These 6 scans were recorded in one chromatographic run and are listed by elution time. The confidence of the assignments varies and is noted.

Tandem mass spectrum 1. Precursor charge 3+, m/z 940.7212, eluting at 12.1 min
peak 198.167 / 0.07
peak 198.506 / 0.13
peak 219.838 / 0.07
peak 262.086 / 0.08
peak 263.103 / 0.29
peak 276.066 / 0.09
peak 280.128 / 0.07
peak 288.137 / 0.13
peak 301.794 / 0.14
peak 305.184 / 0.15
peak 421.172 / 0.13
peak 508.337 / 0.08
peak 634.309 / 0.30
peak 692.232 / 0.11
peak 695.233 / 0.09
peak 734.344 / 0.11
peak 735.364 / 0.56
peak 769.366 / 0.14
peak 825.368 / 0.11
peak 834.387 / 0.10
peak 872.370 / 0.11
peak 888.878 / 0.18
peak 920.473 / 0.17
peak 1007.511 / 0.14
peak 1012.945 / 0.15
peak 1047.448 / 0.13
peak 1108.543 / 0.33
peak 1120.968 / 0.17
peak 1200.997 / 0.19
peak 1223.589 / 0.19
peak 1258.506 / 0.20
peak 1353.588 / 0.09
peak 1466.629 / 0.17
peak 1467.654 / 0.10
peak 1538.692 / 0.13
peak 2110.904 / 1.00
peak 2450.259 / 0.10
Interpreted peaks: [(305.184, "y_3 +GTK"), (634.309, "y_7"), (735.364, "y_8 +T"), (920.473, "y_10 +GK"), (1007.511, "y_11 +S"), (1108.543, "y_12 +T"), (1223.589, "y_13 +D"), (769.366, "y_16^2 +ANE"), (2110.904, "y_21"), (421.172, "b_4"), (1258.506, "b_24^2"), (825.368, "y_17-17^2"), (1047.448, "y_21-17^2"), (288.137, "b_3-18"), (692.232, "b_6-18"), (263.103, "internal FD"), (276.066, "internal DC[Carbamidomethyl]")]
Top hit: GTFDC[Carbamidomethyl]ESNNEEANEDTSGKTGSGQGTK (prob. 90%)
Precursor mass error: -0.2 ppm; From protein: Uncharacterized protein (SMACR_05542, A0A8S9A1P9); Organism: Sordaria macrospora; Order not shown by the fragments: G1-D4, C5-E6, S7-E11, A12-E14, G18-K19, G21-Q24, G25-K27

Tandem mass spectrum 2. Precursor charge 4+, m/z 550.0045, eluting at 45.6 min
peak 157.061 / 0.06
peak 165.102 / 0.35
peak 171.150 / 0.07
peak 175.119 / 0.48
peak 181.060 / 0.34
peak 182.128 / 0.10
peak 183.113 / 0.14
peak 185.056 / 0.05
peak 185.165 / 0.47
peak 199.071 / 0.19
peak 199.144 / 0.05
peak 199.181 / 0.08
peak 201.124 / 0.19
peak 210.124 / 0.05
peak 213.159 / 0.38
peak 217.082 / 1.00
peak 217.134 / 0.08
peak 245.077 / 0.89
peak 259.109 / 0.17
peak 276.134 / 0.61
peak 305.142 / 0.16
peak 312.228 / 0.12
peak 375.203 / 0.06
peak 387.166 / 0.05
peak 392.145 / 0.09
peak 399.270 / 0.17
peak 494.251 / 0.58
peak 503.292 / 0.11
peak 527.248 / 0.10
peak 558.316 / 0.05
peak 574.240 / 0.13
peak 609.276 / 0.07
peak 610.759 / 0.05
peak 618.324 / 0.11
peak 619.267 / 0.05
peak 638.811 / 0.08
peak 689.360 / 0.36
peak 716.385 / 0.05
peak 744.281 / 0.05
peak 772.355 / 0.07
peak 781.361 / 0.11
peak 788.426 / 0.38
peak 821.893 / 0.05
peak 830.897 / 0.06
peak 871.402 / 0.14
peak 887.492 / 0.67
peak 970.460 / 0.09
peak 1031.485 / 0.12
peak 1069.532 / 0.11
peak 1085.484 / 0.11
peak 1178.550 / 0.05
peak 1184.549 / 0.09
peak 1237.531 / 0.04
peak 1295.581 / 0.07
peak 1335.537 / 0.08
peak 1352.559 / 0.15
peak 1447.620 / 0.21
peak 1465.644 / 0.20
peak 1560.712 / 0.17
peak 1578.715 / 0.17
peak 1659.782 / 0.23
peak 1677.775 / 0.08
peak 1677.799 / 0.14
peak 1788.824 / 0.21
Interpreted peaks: [(175.119, "y_1 +R"), (494.251, "y_3 +M[Dioxidation]R"), (609.276, "y_4 +D"), (305.142, "y_4^2"), (1237.531, "y_9"), (1352.559, "y_10 +D"), (1465.644, "y_11 +L"), (1578.715, "y_12 +L"), (1677.799, "y_13 +V"), (245.077, "b_2 +DE"), (392.145, "b_3 +F"), (619.267, "b_5 +QV"), (610.759, "y_9-17^2"), (1335.537, "y_10-17"), (1447.620, "y_11-18"), (1560.712, "y_12-18"), (781.361, "y_12-17^2"), (1659.782, "y_13-18"), (1788.824, "y_14-17"), (217.082, "a_2"), (185.165, "internal VL-28"), (213.159, "internal VL"), (276.134, "internal FQ"), (375.203, "internal FQV")]
Top hit: DEFQVLLDNNREDDM[Dioxidation]RR (prob. 85%)
Precursor mass error: +1.1 ppm; From protein: Cullin-1 (SMACR_07196, A0A8S8ZRM1); Organism: Sordaria macrospora; Order not shown by the fragments: D1-E2, N9-D13, M15-R16

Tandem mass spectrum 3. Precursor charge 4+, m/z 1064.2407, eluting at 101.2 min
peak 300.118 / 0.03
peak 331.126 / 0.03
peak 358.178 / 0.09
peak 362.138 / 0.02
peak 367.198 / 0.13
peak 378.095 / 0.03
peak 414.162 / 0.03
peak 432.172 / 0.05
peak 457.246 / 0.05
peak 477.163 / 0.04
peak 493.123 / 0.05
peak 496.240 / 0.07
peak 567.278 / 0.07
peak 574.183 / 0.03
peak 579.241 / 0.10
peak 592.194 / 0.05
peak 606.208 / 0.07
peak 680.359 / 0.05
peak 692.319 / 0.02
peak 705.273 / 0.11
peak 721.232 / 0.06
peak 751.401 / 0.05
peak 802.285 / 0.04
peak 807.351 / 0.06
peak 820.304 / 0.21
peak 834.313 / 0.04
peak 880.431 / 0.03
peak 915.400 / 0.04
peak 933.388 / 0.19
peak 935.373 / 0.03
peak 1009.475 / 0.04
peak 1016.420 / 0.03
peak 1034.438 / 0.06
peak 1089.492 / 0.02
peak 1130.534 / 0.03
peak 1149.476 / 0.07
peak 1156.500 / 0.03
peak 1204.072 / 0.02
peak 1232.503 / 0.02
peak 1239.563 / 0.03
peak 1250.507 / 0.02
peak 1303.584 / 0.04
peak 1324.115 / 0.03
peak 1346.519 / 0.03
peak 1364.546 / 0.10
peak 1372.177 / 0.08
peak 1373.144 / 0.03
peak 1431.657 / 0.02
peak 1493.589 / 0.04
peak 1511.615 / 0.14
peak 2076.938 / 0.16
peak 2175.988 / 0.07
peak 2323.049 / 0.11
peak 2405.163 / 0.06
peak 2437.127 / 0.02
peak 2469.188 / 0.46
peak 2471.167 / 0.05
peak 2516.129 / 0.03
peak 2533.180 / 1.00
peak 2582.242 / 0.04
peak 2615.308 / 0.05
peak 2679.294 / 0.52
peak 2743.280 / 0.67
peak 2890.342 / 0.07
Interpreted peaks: [(367.198, "y_3 +YGK"), (496.240, "y_4 +E"), (567.278, "y_5 +A"), (680.359, "y_6 +L"), (751.401, "y_7 +A"), (880.431, "y_8 +E"), (1009.475, "y_9 +E"), (2323.049, "y_20"), (2533.180, "y_22 +PL"), (2743.280, "y_24 +PL"), (1372.177, "y_24^2"), (2890.342, "y_25 +F"), (362.138, "b_3 +VDM[Oxidation]"), (477.163, "b_4 +D"), (592.194, "b_5 +D"), (705.273, "b_6 +L"), (820.304, "b_7 +D"), (933.388, "b_8 +I"), (1034.438, "b_9 +T"), (1149.476, "b_10 +D"), (1250.507, "b_11 +T"), (1364.546, "b_12 +N"), (1511.615, "b_13 +F"), (2516.129, "y_22-17"), (574.183, "b_5-18"), (802.285, "b_7-18"), (1016.420, "b_9-18"), (1232.503, "b_11-18"), (1346.519, "b_12-18"), (1493.589, "b_13-18"), (331.126, "internal DTN"), (378.095, "internal DM[Oxidation]D"), (432.172, "internal TDTN"), (493.123, "internal DM[Oxidation]DD")]
Top hit: VDM[Oxidation]DDLDITDTNFPLPLMVSQAETEKFM[Dioxidation]EEALAEYGK (prob. 60%) / VDM[Oxidation]DDLDITDTNFPLPLM[Dioxidation]VSQAETEKFMEEALAEYGK (prob. 20%)
The doubt is over which residue is modified.

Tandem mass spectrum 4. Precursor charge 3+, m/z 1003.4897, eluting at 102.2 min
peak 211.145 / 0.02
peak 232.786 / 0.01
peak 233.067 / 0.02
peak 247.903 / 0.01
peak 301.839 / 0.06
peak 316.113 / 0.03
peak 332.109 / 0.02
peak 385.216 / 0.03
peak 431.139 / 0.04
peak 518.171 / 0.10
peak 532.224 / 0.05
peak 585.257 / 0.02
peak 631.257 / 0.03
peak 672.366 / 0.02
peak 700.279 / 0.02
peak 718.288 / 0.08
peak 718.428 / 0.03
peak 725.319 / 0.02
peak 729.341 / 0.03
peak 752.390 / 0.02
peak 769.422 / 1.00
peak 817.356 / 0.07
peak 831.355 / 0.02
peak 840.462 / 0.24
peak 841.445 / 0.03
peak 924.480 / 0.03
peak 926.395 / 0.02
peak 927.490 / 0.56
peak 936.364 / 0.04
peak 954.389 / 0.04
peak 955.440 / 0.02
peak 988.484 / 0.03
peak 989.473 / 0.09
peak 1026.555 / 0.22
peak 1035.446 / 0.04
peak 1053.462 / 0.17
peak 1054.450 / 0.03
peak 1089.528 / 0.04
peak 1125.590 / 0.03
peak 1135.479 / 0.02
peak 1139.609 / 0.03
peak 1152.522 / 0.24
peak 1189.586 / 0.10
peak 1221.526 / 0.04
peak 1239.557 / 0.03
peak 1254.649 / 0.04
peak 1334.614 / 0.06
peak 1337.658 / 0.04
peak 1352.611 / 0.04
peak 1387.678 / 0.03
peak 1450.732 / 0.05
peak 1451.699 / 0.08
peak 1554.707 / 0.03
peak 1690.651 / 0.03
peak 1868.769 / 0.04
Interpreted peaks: [(672.366, "y_6"), (769.422, "y_7 +P"), (385.216, "y_7^2"), (840.462, "y_8 +A"), (927.490, "y_9 +S"), (1026.555, "y_10 +V"), (1254.649, "y_12 +DL"), (954.389, "b_8"), (1053.462, "b_9 +V"), (1152.522, "b_10 +V"), (1239.557, "b_11 +S"), (1554.707, "b_14 +LSD"), (752.390, "y_7-17"), (936.364, "b_8-18"), (1035.446, "b_9-18"), (1135.479, "b_10-17"), (1221.526, "b_11-18"), (1334.614, "b_12-18"), (926.395, "a_8"), (316.113, "internal DEA"), (332.109, "internal SDE"), (431.139, "internal DEAD")]
Top hit: VN[Deamidated]NSLM[Oxidation]DYVVSLSDEADLVSAPPASIER (prob. 50%) / VNN[Deamidated]SLM[Oxidation]DYVVSLSDEADLVSAPPASIER (prob. 35%)
The doubt is over which residue is modified.
From protein: Vacuolar protein 14 C-terminal Fig4-binding domain-containing protein (SMACR_08299, A0A8S8ZPG1); Organism: Sordaria macrospora

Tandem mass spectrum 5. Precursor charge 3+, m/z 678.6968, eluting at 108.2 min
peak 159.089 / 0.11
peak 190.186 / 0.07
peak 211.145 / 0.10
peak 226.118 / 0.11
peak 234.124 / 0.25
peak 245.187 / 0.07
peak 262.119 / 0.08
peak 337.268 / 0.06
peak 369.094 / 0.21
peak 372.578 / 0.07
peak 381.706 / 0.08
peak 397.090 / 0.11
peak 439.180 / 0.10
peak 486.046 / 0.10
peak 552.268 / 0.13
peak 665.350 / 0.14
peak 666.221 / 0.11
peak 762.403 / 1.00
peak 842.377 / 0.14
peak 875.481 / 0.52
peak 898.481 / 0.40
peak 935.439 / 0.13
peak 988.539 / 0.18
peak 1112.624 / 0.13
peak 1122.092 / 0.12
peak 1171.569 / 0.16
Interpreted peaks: [(439.180, "y_3 +M[Dioxidation]EK"), (552.268, "y_4 +L"), (665.350, "y_5 +L"), (762.403, "y_6 +P"), (381.706, "y_6^2"), (875.481, "y_7 +L"), (262.119, "b_2 +NF"), (234.124, "a_2"), (211.145, "internal PL"), (226.118, "internal AGP")]
Top hit: NFGAGPLFNQILPLLM[Dioxidation]EK (prob. 40%)

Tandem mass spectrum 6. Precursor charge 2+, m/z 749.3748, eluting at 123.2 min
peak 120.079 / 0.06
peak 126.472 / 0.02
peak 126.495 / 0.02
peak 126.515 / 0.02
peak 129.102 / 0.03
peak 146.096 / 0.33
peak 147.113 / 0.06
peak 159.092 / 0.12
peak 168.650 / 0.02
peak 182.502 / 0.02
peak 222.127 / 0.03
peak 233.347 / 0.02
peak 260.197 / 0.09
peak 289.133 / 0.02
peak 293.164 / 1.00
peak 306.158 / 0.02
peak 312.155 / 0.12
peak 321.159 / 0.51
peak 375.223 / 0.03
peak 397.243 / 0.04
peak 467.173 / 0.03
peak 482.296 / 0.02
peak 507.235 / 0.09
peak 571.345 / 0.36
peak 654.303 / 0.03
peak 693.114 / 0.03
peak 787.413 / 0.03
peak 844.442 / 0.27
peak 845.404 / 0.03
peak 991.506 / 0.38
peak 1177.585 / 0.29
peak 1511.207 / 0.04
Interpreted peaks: [(147.113, "y_1 +K"), (260.197, "y_2 +L"), (375.223, "y_3 +D"), (571.345, "y_5 +PV"), (787.413, "y_7 +SE"), (844.442, "y_8 +G"), (991.506, "y_9 +F"), (1177.585, "y_10 +W"), (321.159, "b_2 +[Delta:H(2)C(2)]-FF"), (507.235, "b_3 +W"), (654.303, "b_4 +F"), (129.102, "y_1-18"), (146.096, "a_1"), (293.164, "a_2"), (312.155, "internal PVD"), (120.079, "Imm-F"), (159.092, "Imm-W")]
Top hit: [Delta:H(2)C(2)]-FFWFGSEPVDLK (prob. 85%)
Precursor mass error: +0.7 ppm; From protein: PH domain-containing protein (SMACR_00211, A0A8S9A1B3); Organism: Sordaria macrospora; Order not shown by the fragments: F1-F2, S6-E7, P8-V9

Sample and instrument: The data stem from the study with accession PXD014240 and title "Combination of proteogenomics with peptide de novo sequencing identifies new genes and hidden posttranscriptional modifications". Organism(s): Sordaria macrospora. Conditions of this sample: strain: R19027 (wild type); genotype: wild type; genome: PRJNA391581; material: mycelium; time: 7 days; medium: BMM liquid medium; method: trypsin digestion, pH 8. Digestion enzyme: trypsin.